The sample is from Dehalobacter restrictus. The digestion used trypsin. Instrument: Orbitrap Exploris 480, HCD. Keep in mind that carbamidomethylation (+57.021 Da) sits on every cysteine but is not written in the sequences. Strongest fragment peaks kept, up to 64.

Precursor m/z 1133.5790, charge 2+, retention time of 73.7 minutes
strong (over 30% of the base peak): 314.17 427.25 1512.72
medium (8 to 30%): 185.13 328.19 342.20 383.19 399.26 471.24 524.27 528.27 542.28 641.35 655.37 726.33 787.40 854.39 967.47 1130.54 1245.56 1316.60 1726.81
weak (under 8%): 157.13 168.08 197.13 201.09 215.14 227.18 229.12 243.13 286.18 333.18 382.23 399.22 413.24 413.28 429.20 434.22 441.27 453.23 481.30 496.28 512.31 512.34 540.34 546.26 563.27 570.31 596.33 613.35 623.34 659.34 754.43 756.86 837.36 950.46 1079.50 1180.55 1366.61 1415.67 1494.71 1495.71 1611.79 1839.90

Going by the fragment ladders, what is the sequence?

The neutral mass is 2265.143 Da for the 2+ precursor at m/z 1133.5790.

Reading from the C-terminal end, the y series starts at water plus a proton (19.018):
y? 333.18: +314.16 = a mass that would fit K + W
y? 434.22: +101.04 = T
y? 563.27: +129.05 = E
y? 726.33: +163.06 = Y
y? 854.39: +128.06 = Q
y? 967.47: +113.08 = L/I
y? 1130.54: +163.07 = Y
y? 1245.56: +115.02 = D
y? 1316.60: +71.04 = A
y? 1415.67: +99.07 = V
y? 1512.72: +97.05 = P
y? 1611.79: +99.07 = V
y? 1726.81: +115.02 = D
y? 1839.90: +113.09 = L/I
Gap from the last y ion to MH+: 426.25 = a gap (residues unknown)

b series, read from the N-terminus, beginning at a proton (1.007):
b2 185.13: +184.12 = a mass that would fit A + L/I
b3 314.17: +129.04 = E
b4 427.25: +113.08 = L/I
b5 540.34: +113.09 = L/I
b6 655.37: +115.03 = D
b7 754.43: +99.06 = V

Sequence with mass gaps: {184.12}ELLDVPVADYLQYET{314.16}. Mass does not tell L from I, so L stands for either.

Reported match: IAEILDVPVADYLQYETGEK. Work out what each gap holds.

184.12 Da is IA, whose residues add up to 184.121.
314.16 Da is GEK, whose residues add up to 314.159.
Whole peptide: calculated 2265.142 Da, measured 2265.143.

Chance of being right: 0.99
Peak assignments: a2 at 157.13, b2 at 185.13, int. VP at 197.13, int. AE at 201.09, int. EI-CO at 215.14, int. IL at 227.18, int. LD at 229.12, int. EI at 243.13, a3 at 286.18, b3 at 314.17, int. LDV at 328.19, y3 at 333.18, int. ILD at 342.20, int. PVAD at 383.19, a4 at 399.26, b4 at 427.25, y4 at 434.22, int. ILDV at 441.27, int. EILD at 471.24, a5 at 512.34, b5 at 540.34, int. PVADY at 546.26, y5 at 563.27, b6 at 655.37, int. PVADYL at 659.34, y6 at 726.33, b7 at 754.43, y13^2 at 756.86, y7-NH3 at 837.36, y7 at 854.39, y8 at 967.47, y9 at 1130.54, y10 at 1245.56, y11 at 1316.60, y12 at 1415.67, y13-H2O at 1494.71, y13-H2O+i at 1495.71, y13 at 1512.72, y14 at 1611.79, y15 at 1726.81, y16 at 1839.90